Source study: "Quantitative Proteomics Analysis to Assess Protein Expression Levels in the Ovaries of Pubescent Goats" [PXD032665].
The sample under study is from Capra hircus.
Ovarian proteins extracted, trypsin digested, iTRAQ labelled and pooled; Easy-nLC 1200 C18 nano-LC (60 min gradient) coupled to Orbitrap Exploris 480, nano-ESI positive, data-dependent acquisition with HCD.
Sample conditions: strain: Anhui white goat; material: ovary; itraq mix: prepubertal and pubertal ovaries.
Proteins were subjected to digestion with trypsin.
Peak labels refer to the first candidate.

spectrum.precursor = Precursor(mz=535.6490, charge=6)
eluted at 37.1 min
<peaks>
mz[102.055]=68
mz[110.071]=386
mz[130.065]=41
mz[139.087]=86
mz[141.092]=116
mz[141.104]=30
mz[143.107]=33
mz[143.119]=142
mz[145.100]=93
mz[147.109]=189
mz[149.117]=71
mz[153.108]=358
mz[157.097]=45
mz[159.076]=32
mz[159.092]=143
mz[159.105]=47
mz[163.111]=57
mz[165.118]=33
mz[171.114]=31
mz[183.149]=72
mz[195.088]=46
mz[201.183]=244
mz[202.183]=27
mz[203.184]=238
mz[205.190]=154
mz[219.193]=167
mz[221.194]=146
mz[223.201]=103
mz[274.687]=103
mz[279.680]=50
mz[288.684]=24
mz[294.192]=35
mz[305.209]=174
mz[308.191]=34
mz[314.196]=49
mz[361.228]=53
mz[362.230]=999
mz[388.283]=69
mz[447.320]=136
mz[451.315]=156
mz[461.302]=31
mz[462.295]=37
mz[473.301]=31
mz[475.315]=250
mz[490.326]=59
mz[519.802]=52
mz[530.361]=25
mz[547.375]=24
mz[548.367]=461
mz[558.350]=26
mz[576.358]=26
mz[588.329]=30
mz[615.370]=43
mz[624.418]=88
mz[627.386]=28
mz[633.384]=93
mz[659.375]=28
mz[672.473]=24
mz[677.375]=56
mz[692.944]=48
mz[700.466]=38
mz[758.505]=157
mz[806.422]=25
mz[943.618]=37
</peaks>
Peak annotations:
imm E 102.055
imm H 110.071
int. TG 159.076
imm W 159.092
int. HG 195.088
y2^2 274.687
cleaved tag 305.209
b1 362.230
a2 447.320
y1 451.315
y7^3 462.295
b2 475.315
int. GK[+304.2054] 490.326
y2 548.367
b3-H2O 558.350
b3 576.358
b4-H2O 615.370
y6^2 624.418
int. HGK[+304.2054] 627.386
b4 633.384
int. EDK[+304.2054] 677.375
y7^2 692.944
y4 758.505
Call: [+304.2054]-GITGIEDK[+304.2054]ESWHGK[+304.2054]PLPK[+304.2054]
Match confidence: firm, 99%
Runners-up: none found
Mods: an iTRAQ 8-plex tag on the N-terminus, an iTRAQ 8-plex tag on K8, an iTRAQ 8-plex tag on K14 and an iTRAQ 8-plex tag on K18; Molecular formula: C118[13C]28H238N36[15N]4O39; Calculated monoisotopic mass: 3207.8691 Da; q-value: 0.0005; Protein: Transketolase (TKT, A0A8C2SJN3); Position in protein: 247-264; Species: Capra hircus